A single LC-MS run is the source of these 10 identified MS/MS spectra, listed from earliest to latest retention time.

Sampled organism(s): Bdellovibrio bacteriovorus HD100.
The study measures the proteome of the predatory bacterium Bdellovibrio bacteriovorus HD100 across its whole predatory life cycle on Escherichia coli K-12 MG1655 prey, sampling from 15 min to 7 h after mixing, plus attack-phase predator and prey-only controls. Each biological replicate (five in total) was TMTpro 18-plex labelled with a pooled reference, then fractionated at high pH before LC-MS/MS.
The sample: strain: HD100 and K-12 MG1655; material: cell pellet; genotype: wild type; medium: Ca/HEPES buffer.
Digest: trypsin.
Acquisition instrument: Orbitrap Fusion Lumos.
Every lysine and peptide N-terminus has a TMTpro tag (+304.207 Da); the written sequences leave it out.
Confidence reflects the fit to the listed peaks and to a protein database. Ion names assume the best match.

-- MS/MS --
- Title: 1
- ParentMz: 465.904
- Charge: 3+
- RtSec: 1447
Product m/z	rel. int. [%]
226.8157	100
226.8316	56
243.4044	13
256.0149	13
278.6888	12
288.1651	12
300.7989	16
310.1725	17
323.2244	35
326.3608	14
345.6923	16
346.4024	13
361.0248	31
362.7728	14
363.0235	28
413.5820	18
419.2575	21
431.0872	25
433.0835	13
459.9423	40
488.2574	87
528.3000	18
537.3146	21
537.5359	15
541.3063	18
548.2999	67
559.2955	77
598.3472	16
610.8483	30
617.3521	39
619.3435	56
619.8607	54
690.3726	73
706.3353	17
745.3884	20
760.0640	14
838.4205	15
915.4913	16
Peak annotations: 419.2575 -> b1, 488.2574 -> y6, 548.2999 -> b2, 559.2955 -> y7, 619.3435 -> b3, 690.3726 -> b4, 706.3353 -> y8
Candidate: NEAAM(+15.99)AGGGAAR
Estimated confidence: 99%
Molecular formula: C49[13C]7H95N17[15N]2O20S

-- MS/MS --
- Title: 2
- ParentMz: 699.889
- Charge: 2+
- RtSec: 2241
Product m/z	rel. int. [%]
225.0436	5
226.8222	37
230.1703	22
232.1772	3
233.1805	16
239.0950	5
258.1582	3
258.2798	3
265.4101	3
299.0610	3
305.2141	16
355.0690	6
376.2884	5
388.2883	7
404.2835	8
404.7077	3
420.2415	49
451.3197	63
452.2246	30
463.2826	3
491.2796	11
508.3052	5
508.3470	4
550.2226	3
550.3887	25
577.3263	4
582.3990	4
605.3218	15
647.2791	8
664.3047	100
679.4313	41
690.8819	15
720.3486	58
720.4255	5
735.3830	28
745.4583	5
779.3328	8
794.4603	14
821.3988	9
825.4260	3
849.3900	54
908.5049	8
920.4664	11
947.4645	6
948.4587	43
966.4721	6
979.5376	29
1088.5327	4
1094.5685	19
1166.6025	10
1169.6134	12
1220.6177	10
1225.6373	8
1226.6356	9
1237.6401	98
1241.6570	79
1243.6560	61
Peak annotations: 305.2141 -> whole tag, 420.2415 -> b1, 451.3197 -> y1, 463.2826 -> a2, 491.2796 -> b2, 550.3887 -> y2, 577.3263 -> a3, 605.3218 -> b3, 679.4313 -> y3, 690.8819 -> p-H2O²⁺, 720.3486 -> b4, 794.4603 -> y4, 821.3988 -> a5, 849.3900 -> b5, 908.5049 -> y5, 920.4664 -> a6, 948.4587 -> b6, 979.5376 -> y6
Candidate: DANDEVK
Estimated confidence: 99%
Molecular formula: C47[13C]14H101N11[15N]4O21
Probably mixed in: VTDDPDYNR/2 at m/z 699.84, with 452.2246 -> y3, 664.3047 -> y5, 735.3830 -> b4, 779.3328 -> y6, 947.4645 -> b6

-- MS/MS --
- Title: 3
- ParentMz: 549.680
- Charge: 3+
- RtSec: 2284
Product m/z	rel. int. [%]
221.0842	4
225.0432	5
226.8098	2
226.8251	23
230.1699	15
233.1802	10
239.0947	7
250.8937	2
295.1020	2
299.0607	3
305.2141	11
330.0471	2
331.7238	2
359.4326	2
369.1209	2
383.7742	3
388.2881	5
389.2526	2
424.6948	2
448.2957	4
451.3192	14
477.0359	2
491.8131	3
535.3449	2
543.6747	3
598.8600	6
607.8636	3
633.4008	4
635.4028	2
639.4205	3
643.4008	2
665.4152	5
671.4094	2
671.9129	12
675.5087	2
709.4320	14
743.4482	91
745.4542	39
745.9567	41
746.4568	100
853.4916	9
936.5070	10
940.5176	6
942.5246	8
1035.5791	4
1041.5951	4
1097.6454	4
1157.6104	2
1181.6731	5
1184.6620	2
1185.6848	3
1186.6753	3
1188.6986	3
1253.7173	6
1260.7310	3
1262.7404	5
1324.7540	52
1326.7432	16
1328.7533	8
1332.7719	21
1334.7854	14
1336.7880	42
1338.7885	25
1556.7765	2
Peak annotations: 305.2141 -> whole tag, 448.2957 -> b3²⁺, 451.3192 -> y1, 491.8131 -> b4²⁺, 543.6747 -> p-H2O³⁺, 598.8600 -> b6²⁺, 643.4008 -> y6²⁺, 665.4152 -> y3, 853.4916 -> y5, 1097.6454 -> b5
Candidate: GKTSDVK
Estimated confidence: 90%
Molecular formula: C54[13C]21H130N12[15N]6O21

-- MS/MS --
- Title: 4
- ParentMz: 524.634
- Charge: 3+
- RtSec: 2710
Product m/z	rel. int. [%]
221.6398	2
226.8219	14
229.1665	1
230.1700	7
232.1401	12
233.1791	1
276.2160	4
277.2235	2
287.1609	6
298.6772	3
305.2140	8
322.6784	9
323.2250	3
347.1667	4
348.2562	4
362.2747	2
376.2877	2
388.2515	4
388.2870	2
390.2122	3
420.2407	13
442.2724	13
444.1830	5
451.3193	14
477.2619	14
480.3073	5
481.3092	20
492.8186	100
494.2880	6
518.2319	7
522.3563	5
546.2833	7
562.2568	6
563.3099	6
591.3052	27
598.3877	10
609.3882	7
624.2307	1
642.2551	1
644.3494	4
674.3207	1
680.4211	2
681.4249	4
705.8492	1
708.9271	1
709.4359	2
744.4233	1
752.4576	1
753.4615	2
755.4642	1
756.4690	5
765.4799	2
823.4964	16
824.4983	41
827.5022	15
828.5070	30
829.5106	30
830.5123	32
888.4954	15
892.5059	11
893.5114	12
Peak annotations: 221.6398 -> b1²⁺, 287.1609 -> b2²⁺, 305.2140 -> whole tag, 322.6784 -> b3²⁺, 442.2724 -> b1, 451.3193 -> y1, 522.3563 -> y2, 609.3882 -> y3, 644.3494 -> b3, 765.4799 -> y5
Candidate: HMAYGVSAK
Estimated confidence: 90%
Molecular formula: C58[13C]14H116N14[15N]4O18S

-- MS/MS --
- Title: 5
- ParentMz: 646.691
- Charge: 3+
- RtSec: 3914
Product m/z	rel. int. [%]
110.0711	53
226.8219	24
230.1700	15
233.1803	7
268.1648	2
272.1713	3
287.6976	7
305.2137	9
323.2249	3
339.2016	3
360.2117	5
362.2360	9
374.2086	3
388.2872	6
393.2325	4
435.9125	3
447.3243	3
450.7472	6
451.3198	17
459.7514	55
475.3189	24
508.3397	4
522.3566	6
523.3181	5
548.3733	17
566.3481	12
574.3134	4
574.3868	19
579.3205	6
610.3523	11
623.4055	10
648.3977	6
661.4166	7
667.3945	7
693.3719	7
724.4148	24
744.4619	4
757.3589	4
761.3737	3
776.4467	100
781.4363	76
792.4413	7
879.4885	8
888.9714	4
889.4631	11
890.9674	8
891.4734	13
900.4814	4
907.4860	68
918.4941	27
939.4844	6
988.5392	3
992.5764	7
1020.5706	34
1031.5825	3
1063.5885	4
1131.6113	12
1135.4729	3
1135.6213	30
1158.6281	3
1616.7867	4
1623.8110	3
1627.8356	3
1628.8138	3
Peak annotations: 110.0711 -> imm. H, 305.2137 -> whole tag, 362.2360 -> b1, 447.3243 -> a2, 450.7472 -> y6-H2O²⁺, 459.7514 -> y6²⁺, 475.3189 -> b2, 566.3481 -> y2, 574.3868 -> b3, 579.3205 -> b8²⁺, 648.3977 -> int. GGTK, 661.4166 -> b4, 667.3945 -> y3, 724.4148 -> y4, 776.4467 -> b5, 781.4363 -> y5, 879.4885 -> a6, 900.4814 -> y6-H2O, 907.4860 -> b6, 918.4941 -> y6, 992.5764 -> a7, 1020.5706 -> b7, 1031.5825 -> y7
Candidate: GLVSDMIHGGTKD
Estimated confidence: 99%
Molecular formula: C71[13C]14H142N18[15N]4O26S

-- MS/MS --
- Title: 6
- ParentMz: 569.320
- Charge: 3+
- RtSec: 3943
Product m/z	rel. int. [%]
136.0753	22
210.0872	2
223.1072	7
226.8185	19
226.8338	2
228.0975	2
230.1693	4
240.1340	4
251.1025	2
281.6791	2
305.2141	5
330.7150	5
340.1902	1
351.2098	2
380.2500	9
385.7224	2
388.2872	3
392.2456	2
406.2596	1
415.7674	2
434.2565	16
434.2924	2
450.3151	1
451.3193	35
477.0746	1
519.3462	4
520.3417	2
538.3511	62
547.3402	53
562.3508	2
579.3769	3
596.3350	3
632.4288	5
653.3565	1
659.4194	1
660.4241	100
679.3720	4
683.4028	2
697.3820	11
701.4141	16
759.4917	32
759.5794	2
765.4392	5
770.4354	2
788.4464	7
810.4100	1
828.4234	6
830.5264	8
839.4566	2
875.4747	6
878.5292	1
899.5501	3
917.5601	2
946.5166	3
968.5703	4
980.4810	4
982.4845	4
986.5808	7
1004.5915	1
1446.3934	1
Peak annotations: 281.6791 -> y2-NH3²⁺, 305.2141 -> whole tag, 392.2456 -> b1, 434.2924 -> y1-NH3, 451.3193 -> y1, 562.3508 -> y2-NH3, 579.3769 -> y2, 596.3350 -> b3, 679.3720 -> b4-H2O, 697.3820 -> b4, 765.4392 -> y4, 810.4100 -> b5-H2O, 828.4234 -> b5, 878.5292 -> y5
Candidate: SFGTMIGEQK
Estimated confidence: 90%
Molecular formula: C63[13C]14H126N14[15N]4O22S
Probably mixed in: ELIVASSYSK/3 at m/z 569.01, with 538.3511 -> y2, 547.3402 -> b2, 660.4241 -> b3, 701.4141 -> y3, 759.4917 -> b4, 788.4464 -> y4, 830.5264 -> b5, 875.4747 -> y5, 917.5601 -> b6, 946.5166 -> y6, 1004.5915 -> b7

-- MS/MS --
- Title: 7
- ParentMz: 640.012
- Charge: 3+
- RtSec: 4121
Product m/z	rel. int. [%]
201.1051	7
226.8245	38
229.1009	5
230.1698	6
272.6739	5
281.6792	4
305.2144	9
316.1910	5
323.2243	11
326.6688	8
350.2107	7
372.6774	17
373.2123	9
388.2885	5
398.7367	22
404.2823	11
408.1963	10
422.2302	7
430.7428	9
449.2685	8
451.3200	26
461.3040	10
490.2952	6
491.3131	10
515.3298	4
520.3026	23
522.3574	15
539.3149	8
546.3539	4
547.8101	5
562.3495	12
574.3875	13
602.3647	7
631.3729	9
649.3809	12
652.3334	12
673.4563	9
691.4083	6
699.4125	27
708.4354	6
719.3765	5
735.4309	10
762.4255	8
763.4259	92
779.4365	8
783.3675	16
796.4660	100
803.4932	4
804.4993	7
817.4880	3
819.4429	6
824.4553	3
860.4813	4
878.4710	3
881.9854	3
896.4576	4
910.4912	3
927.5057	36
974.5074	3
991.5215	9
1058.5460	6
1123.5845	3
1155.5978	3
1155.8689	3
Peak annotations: 201.1051 -> int. PM-CO, 229.1009 -> int. PM, 305.2144 -> whole tag, 350.2107 -> y7²⁺, 398.7367 -> y8²⁺, 404.2823 -> b1, 491.3131 -> b2, 515.3298 -> y5, 562.3495 -> b3, 602.3647 -> y6, 631.3729 -> b4-H2O, 649.3809 -> b4, 699.4125 -> y7, 735.4309 -> a5, 763.4259 -> b5, 779.4365 -> y8-NH3, 796.4660 -> y8, 860.4813 -> b6, 927.5057 -> y9, 991.5215 -> b7, 1058.5460 -> y10, 1155.5978 -> y11
Candidate: VSASNPMMPPSIGAVR
Estimated confidence: 99%
Molecular formula: C76[13C]7H141N21[15N]2O24S2

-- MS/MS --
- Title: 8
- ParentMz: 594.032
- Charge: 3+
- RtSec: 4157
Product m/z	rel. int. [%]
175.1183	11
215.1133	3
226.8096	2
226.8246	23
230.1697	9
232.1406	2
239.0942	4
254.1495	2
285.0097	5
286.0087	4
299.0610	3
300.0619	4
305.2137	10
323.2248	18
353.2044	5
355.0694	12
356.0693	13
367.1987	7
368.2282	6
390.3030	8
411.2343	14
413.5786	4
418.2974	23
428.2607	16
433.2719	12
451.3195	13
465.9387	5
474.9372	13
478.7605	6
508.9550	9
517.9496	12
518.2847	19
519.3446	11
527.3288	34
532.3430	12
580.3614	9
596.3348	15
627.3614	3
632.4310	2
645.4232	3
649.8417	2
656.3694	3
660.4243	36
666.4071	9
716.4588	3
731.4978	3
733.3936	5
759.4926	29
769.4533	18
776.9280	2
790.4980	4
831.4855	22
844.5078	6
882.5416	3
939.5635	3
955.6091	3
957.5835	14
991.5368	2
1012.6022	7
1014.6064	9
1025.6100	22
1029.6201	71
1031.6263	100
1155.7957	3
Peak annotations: 305.2137 -> whole tag, 433.2719 -> b1, 451.3195 -> y1, 532.3430 -> b2, 645.4232 -> b3, 666.4071 -> y3, 716.4588 -> b4, 831.4855 -> b5
Candidate: QVIADIAVTNK
Estimated confidence: 90%
Molecular formula: C67[13C]14H140N16[15N]4O23
Probably mixed in: ILEVPVGR/2 at m/z 593.88, with 175.1183 -> y1, 232.1406 -> y2, 428.2607 -> y4, 527.3288 -> y5, 656.3694 -> y6, 660.4243 -> b3, 759.4926 -> b4, 769.4533 -> y7, 955.6091 -> b6

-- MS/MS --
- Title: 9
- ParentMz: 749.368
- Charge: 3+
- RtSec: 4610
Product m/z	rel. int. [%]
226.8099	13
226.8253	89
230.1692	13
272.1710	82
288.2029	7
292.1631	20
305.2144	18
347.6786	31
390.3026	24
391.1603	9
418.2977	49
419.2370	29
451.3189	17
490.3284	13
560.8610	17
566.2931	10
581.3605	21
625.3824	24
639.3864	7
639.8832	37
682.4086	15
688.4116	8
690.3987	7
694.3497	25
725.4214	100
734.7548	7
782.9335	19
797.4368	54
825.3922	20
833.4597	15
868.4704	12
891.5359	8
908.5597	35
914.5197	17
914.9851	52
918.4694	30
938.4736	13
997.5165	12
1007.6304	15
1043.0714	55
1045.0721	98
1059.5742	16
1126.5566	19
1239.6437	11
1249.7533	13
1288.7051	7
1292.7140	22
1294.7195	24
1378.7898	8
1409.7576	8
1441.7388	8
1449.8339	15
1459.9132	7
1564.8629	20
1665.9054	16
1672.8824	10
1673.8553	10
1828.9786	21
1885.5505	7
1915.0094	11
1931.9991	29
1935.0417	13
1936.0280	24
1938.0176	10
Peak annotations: 272.1710 -> y2, 305.2144 -> whole tag, 566.2931 -> b2, 694.3497 -> b3, 825.3922 -> b4, 918.4694 -> y8, 938.4736 -> b5
Candidate: NM(+15.99)QMIFQDPYASLDPR
Estimated confidence: 90%
Molecular formula: C92[13C]7H153N23[15N]2O30S2

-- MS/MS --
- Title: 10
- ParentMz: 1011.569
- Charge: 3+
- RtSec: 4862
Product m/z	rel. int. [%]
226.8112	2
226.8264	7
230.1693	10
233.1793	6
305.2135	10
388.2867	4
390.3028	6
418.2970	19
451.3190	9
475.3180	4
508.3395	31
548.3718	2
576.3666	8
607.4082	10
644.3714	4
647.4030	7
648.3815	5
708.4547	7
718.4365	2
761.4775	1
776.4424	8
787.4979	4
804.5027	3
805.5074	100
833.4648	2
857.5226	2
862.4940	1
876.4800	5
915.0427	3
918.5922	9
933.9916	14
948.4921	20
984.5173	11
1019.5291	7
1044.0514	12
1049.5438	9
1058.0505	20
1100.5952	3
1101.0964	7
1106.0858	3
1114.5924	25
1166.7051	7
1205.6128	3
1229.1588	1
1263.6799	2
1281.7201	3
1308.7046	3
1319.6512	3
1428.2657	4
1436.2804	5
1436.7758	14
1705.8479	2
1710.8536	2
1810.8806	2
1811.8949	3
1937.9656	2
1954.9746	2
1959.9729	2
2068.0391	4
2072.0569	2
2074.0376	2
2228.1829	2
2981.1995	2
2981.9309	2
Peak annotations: 305.2135 -> whole tag, 390.3028 -> a1, 418.2970 -> b1, 451.3190 -> y1, 475.3180 -> b2, 508.3395 -> y2, 548.3718 -> a3, 576.3666 -> b3, 607.4082 -> y3, 647.4030 -> b4, 708.4547 -> y4, 776.4424 -> b5, 787.4979 -> y5-H2O, 805.5074 -> y5, 833.4648 -> b6, 857.5226 -> y10²⁺, 876.4800 -> b11²⁺, 918.5922 -> y6, 933.9916 -> b12²⁺, 948.4921 -> b7, 984.5173 -> b13²⁺, 1019.5291 -> b8, 1049.5438 -> b14-NH3²⁺, 1058.0505 -> b14²⁺, 1106.0858 -> b15-NH3²⁺, 1114.5924 -> b15²⁺, 1166.7051 -> y8, 1205.6128 -> b9, 1229.1588 -> y17²⁺, 1319.6512 -> b10, 2228.1829 -> b15
Candidate: LGTAEGDAWNKDTFIPTVGK
Estimated confidence: 99%
Molecular formula: C119[13C]21H221N27[15N]6O40